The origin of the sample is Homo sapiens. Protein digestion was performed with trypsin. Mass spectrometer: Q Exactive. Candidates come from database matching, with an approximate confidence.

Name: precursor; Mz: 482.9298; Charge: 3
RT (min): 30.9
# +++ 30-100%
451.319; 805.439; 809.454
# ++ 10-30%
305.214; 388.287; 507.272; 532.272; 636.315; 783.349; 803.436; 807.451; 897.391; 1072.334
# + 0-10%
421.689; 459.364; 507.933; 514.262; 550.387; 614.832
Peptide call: (tmtpro)-SDEM(ox)NVK(tmtpro)
Conf.: 0.99
Modified residues: a TMTpro tag on the N-terminus, oxidation on M4 and a TMTpro tag on K7
Calculated mass: 1445.7681 Da
Precursor mass error: -0.4 ppm
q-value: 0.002
Protein: Myosin light polypeptide 6 (MYL6, P60660)
Residues: 57-63
Taxon: Homo sapiens
Measured neutral mass: 1445.768 Da
Fragment matches: 451.319 y1, 636.315 b3, 783.349 b4, 507.272 b2, 305.214 whole tag, 897.391 b5, 550.387 y2